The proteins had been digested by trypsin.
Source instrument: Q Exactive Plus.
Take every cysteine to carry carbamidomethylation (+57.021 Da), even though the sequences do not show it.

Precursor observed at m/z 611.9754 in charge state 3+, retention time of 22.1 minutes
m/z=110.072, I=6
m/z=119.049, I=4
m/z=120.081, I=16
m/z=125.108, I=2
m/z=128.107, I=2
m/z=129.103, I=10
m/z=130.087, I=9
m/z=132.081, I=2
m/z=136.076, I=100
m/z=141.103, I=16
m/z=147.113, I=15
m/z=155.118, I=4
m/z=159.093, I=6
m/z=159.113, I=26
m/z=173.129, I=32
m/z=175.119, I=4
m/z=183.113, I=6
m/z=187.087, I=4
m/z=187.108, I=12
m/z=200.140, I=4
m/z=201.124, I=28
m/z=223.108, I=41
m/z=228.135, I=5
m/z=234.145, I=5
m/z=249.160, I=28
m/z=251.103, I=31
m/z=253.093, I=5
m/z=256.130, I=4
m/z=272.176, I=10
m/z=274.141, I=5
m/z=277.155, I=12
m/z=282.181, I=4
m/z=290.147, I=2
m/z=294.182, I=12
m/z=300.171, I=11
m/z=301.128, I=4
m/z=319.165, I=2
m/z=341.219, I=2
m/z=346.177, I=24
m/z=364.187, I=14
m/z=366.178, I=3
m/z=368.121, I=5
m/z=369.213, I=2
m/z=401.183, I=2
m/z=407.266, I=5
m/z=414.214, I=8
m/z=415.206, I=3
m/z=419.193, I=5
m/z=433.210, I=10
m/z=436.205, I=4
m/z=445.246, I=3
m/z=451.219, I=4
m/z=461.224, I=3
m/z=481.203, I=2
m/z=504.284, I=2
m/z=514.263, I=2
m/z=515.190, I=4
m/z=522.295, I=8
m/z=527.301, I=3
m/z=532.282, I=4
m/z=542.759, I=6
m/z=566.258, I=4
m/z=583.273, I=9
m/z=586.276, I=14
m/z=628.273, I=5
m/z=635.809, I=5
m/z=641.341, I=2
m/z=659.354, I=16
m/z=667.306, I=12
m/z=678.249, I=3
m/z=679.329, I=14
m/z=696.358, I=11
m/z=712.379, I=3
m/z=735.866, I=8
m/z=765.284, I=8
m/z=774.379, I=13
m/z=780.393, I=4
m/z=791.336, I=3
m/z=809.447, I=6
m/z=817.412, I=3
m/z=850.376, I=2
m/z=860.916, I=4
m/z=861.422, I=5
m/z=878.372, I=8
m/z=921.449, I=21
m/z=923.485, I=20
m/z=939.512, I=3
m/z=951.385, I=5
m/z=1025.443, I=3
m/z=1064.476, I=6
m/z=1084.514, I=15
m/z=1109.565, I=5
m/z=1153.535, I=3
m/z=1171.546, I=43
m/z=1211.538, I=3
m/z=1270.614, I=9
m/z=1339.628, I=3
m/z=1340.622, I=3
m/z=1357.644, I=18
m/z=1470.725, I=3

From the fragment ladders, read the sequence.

The precursor m/z of 611.9754 at charge 3+ translates to a neutral mass of 1832.904 Da.

y ladder from the C-terminus, baseline water + proton = 19.018:
y1 147.113: +128.095 = K
y2 294.182: +147.069 = F
y3 407.266: +113.084 = L/I
y4 522.295: +115.029 = D
y5 659.354: +137.059 = H
y6 774.379: +115.025 = D
y7 921.449: +147.070 = F
y8 1084.514: +163.065 = Y
y9 1171.546: +87.032 = S
y10 1270.614: +99.068 = V
y11 1357.644: +87.030 = S
y12 1470.725: +113.081 = L/I
MH+ - last y ion: 363.19 = a gap of unknown composition

Beginning at a proton (1.007), read the b ions from the N-terminus:
b2 201.124: +200.117 = possibly L/I + S, or T + V (order not shown)
b3 364.187: +163.063 = Y

So far the sequence reads [gap 200.117]YLSVSYFDHDLFK, with masses in place of the unread parts. Each L may be isoleucine.

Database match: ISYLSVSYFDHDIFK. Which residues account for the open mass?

Gap 200.117 -> IS (200.116)
Calculated mass 1832.899 Da; observed 1832.904 Da.

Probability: 0.99
Fragment annotation: [(147.113, "y1"), (294.182, "y2"), (407.266, "y3"), (522.295, "y4"), (659.354, "y5"), (774.379, "y6"), (921.449, "y7"), (461.224, "y7^2"), (1084.514, "y8"), (542.759, "y8^2"), (1171.546, "y9"), (586.276, "y9^2"), (1270.614, "y10"), (635.809, "y10^2"), (1357.644, "y11"), (679.329, "y11^2"), (1470.725, "y12"), (735.866, "y12^2"), (860.916, "y14^2"), (201.124, "b2"), (364.187, "b3"), (129.103, "y1-H2O"), (130.087, "y1-NH3"), (277.155, "y2-NH3"), (504.284, "y4-H2O"), (641.341, "y5-H2O"), (1153.535, "y9-H2O"), (1339.628, "y11-H2O"), (1340.622, "y11-NH3"), (183.113, "b2-H2O"), (346.177, "b3-H2O"), (173.129, "a2"), (159.113, "internal SV-CO"), (187.108, "internal SV"), (223.108, "internal SY-CO"), (251.103, "internal SY"), (253.093, "internal DH"), (256.130, "internal SVS-H2O"), (274.141, "internal SVS"), (366.178, "internal HDI"), (368.121, "internal DHD"), (451.219, "internal SYLS"), (481.203, "internal DHDI"), (515.190, "internal FDHD"), (110.072, "Imm-H"), (120.081, "Imm-F"), (136.076, "Imm-Y"), (861.422, "y14^2 isotope")]